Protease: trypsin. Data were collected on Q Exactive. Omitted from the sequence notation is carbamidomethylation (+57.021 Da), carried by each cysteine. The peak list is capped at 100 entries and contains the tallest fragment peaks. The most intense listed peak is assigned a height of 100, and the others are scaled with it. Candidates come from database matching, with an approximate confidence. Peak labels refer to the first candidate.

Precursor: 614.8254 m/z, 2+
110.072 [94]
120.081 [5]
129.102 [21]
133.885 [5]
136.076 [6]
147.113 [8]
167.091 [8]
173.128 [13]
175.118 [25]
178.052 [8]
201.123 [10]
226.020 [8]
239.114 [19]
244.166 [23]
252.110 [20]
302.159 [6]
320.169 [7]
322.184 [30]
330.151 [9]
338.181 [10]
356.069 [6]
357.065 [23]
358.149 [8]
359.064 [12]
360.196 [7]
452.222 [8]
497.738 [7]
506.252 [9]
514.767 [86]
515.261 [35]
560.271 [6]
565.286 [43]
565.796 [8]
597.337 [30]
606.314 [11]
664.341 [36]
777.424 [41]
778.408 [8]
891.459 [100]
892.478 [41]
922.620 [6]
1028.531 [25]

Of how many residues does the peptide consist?
Residue count: 10.

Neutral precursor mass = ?
With 1.00728 as the proton mass, (m/z − 1.00728) × 2 = 1227.636 Da.

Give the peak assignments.
mz,ion
175.118,y1+
322.184,y2+
664.341,y5+
777.424,y6+
891.459,y7+
1028.531,y8+
514.767,y8++
565.286,y9++
201.123,b2+
338.181,b3+
452.222,b4+
778.408,b7+
506.252,y8-NH3++
320.169,b3-H2O+
173.128,a2+
606.314,prec-NH3++
239.114,internal-TH
252.110,internal-HN
110.072,immonium H
120.081,immonium F

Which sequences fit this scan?
1. VTHNLVNEFR, 99%

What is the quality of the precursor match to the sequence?
Calculation gives m/z 614.8253, hence an error of +0.2 ppm.